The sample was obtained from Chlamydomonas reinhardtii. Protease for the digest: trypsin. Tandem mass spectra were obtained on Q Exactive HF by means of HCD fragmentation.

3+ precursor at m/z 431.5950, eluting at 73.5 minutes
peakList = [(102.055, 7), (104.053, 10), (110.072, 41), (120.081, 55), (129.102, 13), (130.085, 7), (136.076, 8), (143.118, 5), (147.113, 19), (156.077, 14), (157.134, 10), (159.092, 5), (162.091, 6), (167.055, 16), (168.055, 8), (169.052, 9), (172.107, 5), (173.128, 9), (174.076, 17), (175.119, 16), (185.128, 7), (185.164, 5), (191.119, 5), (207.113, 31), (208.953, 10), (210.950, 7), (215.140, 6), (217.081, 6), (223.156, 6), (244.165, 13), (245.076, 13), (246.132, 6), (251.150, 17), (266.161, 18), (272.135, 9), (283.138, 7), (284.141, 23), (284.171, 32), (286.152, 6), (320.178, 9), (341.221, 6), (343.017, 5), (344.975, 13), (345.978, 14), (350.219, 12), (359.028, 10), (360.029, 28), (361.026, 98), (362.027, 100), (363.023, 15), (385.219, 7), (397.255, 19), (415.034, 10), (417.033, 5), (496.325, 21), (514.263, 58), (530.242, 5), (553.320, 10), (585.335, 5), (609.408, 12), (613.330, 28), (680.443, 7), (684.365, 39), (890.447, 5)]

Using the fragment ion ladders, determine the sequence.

Precursor m/z 431.5950, charge 3+, neutral mass 1291.763 Da.

y-ion series, C-terminus onward, starting at 19.018 (water plus a proton):
y1 147.113: +128.095 = K
y2 284.171: +137.058 = H
y3 397.255: +113.084 = L/I
y4 496.325: +99.070 = V
y5 609.408: +113.083 = L/I
y6 680.443: +71.035 = A
Going from the last y ion to the whole peptide (MH+): 612.33 = residues not identified by this step

Stepping through the b ions from the N-terminus, beginning from a proton (1.007):
b2 272.135: +271.128 = a gap consistent with D + R
b3 385.219: +113.084 = L/I
b4 514.263: +129.044 = E
b5 613.330: +99.067 = V
b6 684.365: +71.035 = A

Partial sequence: [271.128 Da]LEVALVLHK. L stands for leucine or isoleucine, which have the same mass.

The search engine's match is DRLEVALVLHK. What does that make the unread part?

271.128 = DR (calculated 271.128)
Calculated mass 1291.761 Da; observed 1291.763 Da.

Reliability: near certain
Peak assignments: 147.113 [y1] | 284.171 [y2] | 397.255 [y3] | 496.325 [y4] | 609.408 [y5] | 680.443 [y6] | 272.135 [b2] | 385.219 [b3] | 514.263 [b4] | 613.330 [b5] | 684.365 [b6] | 129.102 [y1-H2O] | 130.085 [y1-NH3] | 266.161 [y2-H2O] | 585.335 [a5] | 350.219 [VLH internal] | 102.055 [immonium E] | 110.072 [immonium H]